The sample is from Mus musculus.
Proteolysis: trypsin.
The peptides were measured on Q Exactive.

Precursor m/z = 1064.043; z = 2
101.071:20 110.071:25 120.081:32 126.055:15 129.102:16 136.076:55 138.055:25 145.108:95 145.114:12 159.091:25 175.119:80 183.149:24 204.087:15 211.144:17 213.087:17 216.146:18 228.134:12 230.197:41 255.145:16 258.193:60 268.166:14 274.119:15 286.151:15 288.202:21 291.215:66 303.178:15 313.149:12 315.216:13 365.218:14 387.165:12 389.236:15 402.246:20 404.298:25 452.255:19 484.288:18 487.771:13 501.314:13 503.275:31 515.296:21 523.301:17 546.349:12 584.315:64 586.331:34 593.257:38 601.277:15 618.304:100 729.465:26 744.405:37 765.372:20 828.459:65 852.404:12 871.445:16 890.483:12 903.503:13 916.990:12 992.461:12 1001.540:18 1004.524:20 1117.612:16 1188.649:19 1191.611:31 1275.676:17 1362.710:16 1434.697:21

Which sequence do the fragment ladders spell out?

Since the precursor at m/z 1064.043 has charge 2+, its neutral mass is 2126.071 Da.

y ions: C-terminus first, starting mass water plus a proton (19.018):
y1 175.119: +156.101 = R
y2 303.178: +128.059 = Q
y3 402.246: +99.068 = V
y4 501.314: +99.068 = V
y ion 890.483: +389.169 = a gap (residues unknown)
y ion 1004.524: +114.041 = N
y ion 1117.612: +113.088 = L/I
y ion 1188.649: +71.037 = A
y ion 1275.676: +87.027 = S
y ion 1362.710: +87.034 = S
Beyond the last y ion, up to the whole peptide (MH+): 764.37 = a gap (residues unknown)

Series: b; read from: N-terminus; start: a proton (1.007):
b1 258.193: +257.186 = L/I with the terminal +144.10
b2 389.236: +131.043 = M
b3 503.275: +114.039 = N
b4 618.304: +115.029 = D
b5 765.372: +147.068 = F
b6 852.404: +87.032 = S

From these steps alone: (+144.10)-LMNDFSSALN<389.169>VVQR. L is written for L/I.

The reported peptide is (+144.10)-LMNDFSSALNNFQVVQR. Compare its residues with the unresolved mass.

389.169: NFQ, 389.170 by calculation
Its calculated mass is 2126.070 Da, and the precursor gives 2126.071.

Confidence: confident, 99%
Identified fragments: imm Q (101.071); imm F (120.081); cleaved tag (145.108); y1+ (175.119); a1+ (230.197); b1+ (258.193); y2-NH3+ (286.151); y2+ (303.178); b2+ (389.236); y3+ (402.246); y4-NH3+ (484.288); y4+ (501.314); b3+ (503.275); b4-NH3+ (601.277); b4+ (618.304); b5+ (765.372); b6+ (852.404); y7+ (890.483); b8-H2O+ (992.461); y8+ (1004.524); y9+ (1117.612); y10+ (1188.649); y11+ (1275.676); y12+ (1362.710)